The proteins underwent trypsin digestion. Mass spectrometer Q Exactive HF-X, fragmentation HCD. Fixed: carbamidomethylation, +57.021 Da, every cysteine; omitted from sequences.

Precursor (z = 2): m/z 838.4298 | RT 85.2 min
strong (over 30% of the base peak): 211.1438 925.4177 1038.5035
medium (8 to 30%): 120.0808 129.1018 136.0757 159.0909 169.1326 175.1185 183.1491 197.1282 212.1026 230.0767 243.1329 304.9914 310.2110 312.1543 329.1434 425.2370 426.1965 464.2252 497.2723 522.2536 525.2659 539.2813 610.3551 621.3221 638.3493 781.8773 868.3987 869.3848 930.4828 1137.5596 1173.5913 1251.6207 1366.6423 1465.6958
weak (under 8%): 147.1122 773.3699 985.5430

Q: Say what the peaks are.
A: y1 +R 175.1185; y4 +SAM 464.2252; y8 868.3987; y9 +G 925.4177; y10 +L 1038.5035; y11 +V 1137.5596; y12 +N 1251.6207; y13 +D 1366.6423; y14 +V 1465.6958; y15(2+) +P 781.8773; b2 +LP 211.1438; b3 +V 310.2110; b4 +D 425.2370; b5 +N 539.2813; b6 +V 638.3493; y8-NH3(2+) 426.1965; y15-NH3(2+) 773.3699; b5-NH3 522.2536; b6-NH3 621.3221; a2 183.1491; a6 610.3551; int. PV-CO 169.1326; int. PV 197.1282; int. DN 230.0767; int. PVD 312.1543; int. VDN 329.1434; int. PVDNV 525.2659; imm F 120.0808

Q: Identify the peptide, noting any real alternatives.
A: LPVDNVLGGAFESAMR
How sure: 0.99